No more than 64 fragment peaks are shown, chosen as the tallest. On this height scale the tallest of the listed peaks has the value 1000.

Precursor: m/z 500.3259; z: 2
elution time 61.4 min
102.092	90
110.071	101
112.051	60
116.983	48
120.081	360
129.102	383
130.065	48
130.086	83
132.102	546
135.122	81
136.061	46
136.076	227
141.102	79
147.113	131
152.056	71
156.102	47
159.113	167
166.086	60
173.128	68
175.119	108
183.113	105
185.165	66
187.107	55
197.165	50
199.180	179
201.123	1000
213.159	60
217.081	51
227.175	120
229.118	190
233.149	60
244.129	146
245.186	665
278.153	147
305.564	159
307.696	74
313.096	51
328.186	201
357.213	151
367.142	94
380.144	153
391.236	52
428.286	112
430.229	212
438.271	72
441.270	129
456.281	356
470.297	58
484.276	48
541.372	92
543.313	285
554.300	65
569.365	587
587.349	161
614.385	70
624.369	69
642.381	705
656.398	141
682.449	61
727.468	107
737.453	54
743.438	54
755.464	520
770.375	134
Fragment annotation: 132.102 = y1 +L, 245.186 = y2 +L, 187.107 = b2 +SV, 430.229 = b4 +KD, 543.313 = b5 +L, 642.381 = b6 +V, 755.464 = b7 +I, 227.175 = y2-H2O, 624.369 = b6-H2O, 737.453 = b7-H2O, 159.113 = a2, 614.385 = a6, 727.468 = a7, 328.186 = internal DLV, 357.213 = internal KDL, 441.270 = internal DLVI, 456.281 = internal VKDL
Possible peptides:
1. SVKDLVILL 0.85
2. SVKDLVLLL 0.10
I/L variants: identical fragment masses.
PTMs: none
Precursor neutral mass: 998.637 Da
Specificity: one end was not made by the enzyme
Stretches of unproven order: S1-V2, K3-D4

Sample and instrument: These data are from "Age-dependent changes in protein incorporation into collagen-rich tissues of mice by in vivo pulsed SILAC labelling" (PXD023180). The sample under study is from Mus musculus. The sample: treatment: pulsed SILAC heavy lysine diet. Protease for the digest: trypsin. Spectra were acquired by HCD fragmentation.